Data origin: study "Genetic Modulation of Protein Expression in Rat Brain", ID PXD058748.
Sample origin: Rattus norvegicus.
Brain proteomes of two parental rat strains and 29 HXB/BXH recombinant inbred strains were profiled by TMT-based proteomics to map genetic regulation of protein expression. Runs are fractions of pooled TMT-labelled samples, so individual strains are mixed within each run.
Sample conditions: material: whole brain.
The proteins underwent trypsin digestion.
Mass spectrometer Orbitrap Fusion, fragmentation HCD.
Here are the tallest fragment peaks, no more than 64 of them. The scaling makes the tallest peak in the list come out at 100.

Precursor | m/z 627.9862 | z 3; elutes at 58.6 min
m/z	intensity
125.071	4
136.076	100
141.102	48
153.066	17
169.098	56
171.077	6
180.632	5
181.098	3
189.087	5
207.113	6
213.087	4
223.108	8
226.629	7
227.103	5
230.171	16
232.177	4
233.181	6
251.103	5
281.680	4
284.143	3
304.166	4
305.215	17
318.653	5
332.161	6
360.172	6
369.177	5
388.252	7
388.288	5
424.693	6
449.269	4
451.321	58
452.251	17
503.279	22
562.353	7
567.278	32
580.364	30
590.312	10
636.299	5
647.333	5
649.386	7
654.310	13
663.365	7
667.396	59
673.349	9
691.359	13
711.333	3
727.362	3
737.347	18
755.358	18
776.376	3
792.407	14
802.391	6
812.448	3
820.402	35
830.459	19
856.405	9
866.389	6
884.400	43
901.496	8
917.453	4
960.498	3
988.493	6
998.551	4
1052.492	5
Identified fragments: 136.076 [immonium Y], 141.102 [internal PA-CO], 169.098 [internal PA], 171.077 [internal ST-H2O], 189.087 [internal ST], 223.108 [internal YS-CO], 227.103 [internal EP], 251.103 [internal YS], 281.680 [y2-H2O(2+)], 305.215 [tag ion], 332.161 [internal PAY], 451.321 [y1], 452.251 [b1], 503.279 [b2-CH4SO], 562.353 [y2-H2O], 567.278 [b2], 580.364 [y2], 590.312 [b3-CH4SO], 636.299 [b3-H2O], 649.386 [y3-H2O], 654.310 [b3], 667.396 [y3], 691.359 [b4-CH4SO], 727.362 [a4], 737.347 [b4-H2O], 755.358 [b4], 812.448 [y4-H2O], 820.402 [b5-CH4SO], 830.459 [y4], 856.405 [a5], 866.389 [b5-H2O], 884.400 [b5], 901.496 [y5], 917.453 [b6-CH4SO], 988.493 [b7-CH4SO], 998.551 [y6], 1052.492 [b7]
Shortlist:
  (+304.21)-M(+15.99)DSTEPAYSEK(+304.21)	0.99
Mods: a TMTpro tag on the N-terminus, oxidation on M1 and a TMTpro tag on K11
Calculated monoisotopic mass: 1880.9323 Da
Intensity explained: 81%
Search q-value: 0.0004
Precursor neutral mass: 1880.937 Da